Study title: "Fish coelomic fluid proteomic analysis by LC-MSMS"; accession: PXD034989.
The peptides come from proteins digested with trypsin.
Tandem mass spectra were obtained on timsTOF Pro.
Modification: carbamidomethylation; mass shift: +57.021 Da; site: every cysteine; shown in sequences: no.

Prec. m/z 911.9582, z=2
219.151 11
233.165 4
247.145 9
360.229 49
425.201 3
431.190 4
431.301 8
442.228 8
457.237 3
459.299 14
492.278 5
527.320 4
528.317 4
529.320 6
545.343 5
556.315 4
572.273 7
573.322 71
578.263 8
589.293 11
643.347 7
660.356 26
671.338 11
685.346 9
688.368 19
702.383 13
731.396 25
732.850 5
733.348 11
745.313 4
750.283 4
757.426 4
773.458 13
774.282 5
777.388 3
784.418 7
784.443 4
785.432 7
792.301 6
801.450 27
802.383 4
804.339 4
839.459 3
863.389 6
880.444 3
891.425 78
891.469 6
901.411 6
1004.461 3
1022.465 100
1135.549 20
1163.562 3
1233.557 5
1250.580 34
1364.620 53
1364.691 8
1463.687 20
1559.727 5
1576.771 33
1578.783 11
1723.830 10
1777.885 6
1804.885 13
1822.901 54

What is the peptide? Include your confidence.
VFLVNDIMCASPESLK (99%)

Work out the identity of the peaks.
573.322 (y5+); 660.356 (y6+); 731.396 (y7+); 891.425 (y8+); 1022.465 (y9+); 1135.549 (y10+); 1364.620 (y12+); 1463.687 (y13+); 1576.771 (y14+); 1723.830 (y15+); 247.145 (b2+); 360.229 (b3+); 459.299 (b4+); 688.368 (b6+); 801.450 (b7+); 1163.562 (b10+); 1004.461 (y9-H2O+); 556.315 (b5-NH3+); 671.338 (b6-NH3+); 784.418 (b7-NH3+); 1233.557 (b11-NH3+); 219.151 (a2+); 431.301 (a4+); 773.458 (a7+); 1822.901 (p+); 442.228 (internal-LVND)

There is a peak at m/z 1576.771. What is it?
The annotation at m/z 1576.771 is y14+, which stands for the last 14 residues (LVNDIMCASPESLK), charge 1+.

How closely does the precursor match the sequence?
The calculated m/z is 911.9575, so the error is +0.7 ppm.

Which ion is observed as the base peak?
m/z 1022.465 is labelled y9+, which refers to the last 9 residues (MCASPESLK), charge 1+.